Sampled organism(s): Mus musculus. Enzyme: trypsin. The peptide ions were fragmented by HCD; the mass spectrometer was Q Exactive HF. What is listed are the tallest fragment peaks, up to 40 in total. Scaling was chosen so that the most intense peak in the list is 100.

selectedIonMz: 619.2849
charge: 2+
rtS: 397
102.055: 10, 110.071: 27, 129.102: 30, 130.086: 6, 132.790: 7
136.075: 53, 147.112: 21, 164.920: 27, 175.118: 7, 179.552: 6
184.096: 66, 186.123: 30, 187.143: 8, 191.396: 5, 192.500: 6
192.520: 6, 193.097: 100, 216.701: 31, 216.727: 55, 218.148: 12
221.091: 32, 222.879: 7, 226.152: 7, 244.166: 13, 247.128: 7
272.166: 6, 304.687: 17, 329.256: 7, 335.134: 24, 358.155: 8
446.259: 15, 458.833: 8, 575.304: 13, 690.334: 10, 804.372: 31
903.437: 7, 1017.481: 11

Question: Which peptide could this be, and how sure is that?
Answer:
1. GYNVNDEK(succ)AK, 90%

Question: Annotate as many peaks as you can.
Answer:
102.055 → imm. E
129.102 → y1-18
130.086 → y1-17
136.075 → imm. Y
147.112 → y1
193.097 → a2
218.148 → y2
221.091 → b2
335.134 → b3
446.259 → y3
575.304 → y4
690.334 → y5
804.372 → y6
903.437 → y7
1017.481 → y8

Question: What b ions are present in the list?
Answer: b2 and b3.